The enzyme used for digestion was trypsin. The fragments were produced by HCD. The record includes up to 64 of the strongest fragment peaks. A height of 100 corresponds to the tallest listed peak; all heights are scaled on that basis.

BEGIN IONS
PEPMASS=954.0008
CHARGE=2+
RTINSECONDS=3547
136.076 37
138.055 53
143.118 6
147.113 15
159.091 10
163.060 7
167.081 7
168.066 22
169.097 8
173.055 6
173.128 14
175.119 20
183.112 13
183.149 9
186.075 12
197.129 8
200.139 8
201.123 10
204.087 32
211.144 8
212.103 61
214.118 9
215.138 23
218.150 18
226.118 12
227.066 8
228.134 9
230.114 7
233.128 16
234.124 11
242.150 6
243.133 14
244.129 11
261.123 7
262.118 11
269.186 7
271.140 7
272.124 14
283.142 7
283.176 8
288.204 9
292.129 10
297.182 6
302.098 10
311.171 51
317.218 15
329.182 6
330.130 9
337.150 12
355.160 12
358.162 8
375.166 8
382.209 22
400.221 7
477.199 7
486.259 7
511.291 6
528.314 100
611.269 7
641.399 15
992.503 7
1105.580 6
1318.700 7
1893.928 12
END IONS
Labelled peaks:
m/z 147.113: y1
m/z 218.150: y2
m/z 317.218: y3
m/z 528.314: y5
m/z 641.399: y6
m/z 243.133: b2
m/z 358.162: b3
m/z 200.139: y2-H2O
m/z 201.123: y2-NH3
m/z 511.291: y5-NH3
m/z 611.269: b6-NH3
m/z 215.138: a2
m/z 271.140: int GVN
m/z 272.124: int DGV
m/z 302.098: int EDG
m/z 311.171: int PNV
m/z 329.182: int QTV
m/z 382.209: int PNVA
m/z 136.076: imm Y
First choice: LEDGVNFYQTVIPNVAK
Chance of being right: 90%
Competing matches: none in contention
PTMs: none | Elemental formula: C87H135N21O27 | Error: +1.8 ppm | Share of listed intensity explained: 42% | Residues the ladder does not order: L1-E2, G4-V11, P13-N14